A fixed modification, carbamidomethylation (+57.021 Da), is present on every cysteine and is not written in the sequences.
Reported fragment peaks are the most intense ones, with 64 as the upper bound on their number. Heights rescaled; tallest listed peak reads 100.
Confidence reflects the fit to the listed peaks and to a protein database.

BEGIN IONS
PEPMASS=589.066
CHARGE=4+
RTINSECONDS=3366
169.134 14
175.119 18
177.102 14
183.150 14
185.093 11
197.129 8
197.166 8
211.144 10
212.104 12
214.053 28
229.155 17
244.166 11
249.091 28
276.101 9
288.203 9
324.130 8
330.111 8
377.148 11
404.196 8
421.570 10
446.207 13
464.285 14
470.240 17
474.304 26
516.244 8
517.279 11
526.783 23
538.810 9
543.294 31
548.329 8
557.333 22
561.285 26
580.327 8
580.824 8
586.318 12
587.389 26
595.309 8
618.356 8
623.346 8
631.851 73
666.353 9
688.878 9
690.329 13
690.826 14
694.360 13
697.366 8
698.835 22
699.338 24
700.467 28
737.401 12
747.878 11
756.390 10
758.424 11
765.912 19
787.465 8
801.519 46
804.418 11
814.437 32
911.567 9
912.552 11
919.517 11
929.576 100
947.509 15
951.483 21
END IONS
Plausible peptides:
- FDPVGPLPGPNPILPGR[+14.0157]GGPNDR (prob. 90%)
Mods: methylation on R17
Intensity explained: 28%
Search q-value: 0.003
Protein's organism: Homo sapiens
Precursor neutral mass: 2352.235 Da
Peak annotations: 631.85 y12(2+) | 814.44 y16(2+) | 543.29 y16(3+) | 526.78 y10(2+) | 765.91 y15(2+) | 175.12 y1 | 470.24 y9(2+) | 464.29 int PVGPL | 737.40 y14(2+) | 212.10 int GGP | 919.52 y18(2+) | 421.57 y12(3+) | 688.88 y13(2+) | 404.20 y3 | 623.35 y12-NH3(2+) | 516.24 b5

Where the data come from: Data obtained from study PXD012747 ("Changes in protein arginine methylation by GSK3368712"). Material from Homo sapiens was analysed. Protease used: trypsin. Ions fragmented via HCD.